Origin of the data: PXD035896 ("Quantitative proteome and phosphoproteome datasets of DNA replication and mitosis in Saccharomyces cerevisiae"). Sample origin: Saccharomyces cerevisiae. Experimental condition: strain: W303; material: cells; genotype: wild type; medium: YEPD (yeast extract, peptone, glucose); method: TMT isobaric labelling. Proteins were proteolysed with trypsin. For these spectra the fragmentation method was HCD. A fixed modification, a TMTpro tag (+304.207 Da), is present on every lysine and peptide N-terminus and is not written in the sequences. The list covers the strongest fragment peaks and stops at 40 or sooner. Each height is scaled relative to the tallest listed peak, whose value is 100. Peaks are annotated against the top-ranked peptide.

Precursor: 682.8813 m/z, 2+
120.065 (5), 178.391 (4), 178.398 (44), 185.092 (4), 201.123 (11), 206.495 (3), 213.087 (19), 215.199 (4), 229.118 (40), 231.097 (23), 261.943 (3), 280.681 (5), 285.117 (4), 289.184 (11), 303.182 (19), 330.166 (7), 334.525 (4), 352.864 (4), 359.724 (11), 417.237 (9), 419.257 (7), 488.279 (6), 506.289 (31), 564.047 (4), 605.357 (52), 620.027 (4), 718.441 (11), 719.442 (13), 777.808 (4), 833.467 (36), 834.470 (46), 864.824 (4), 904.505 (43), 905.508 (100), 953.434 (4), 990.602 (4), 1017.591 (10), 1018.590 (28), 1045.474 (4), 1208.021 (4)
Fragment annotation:
ion	m/z
y1 +T	120.065
b1 +N	419.257
b2 +S	506.289
b3 +V	605.357
b4 +I	718.441
b5 +D	833.467
b6 +A	904.505
b7 +I	1017.591
y2-H2O	231.097
y3-H2O	330.166
b2-H2O	488.279
Candidate: NSVIDAIVET
Confidence: very high, 99%
Mods: only the fixed ones | Monoisotopic mass: 1363.7520 Da | Intensity explained: 36% | Bond coverage: 8 of 9 | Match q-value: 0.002 | Organism: Saccharomyces cerevisiae | Measured neutral mass: 1363.748 Da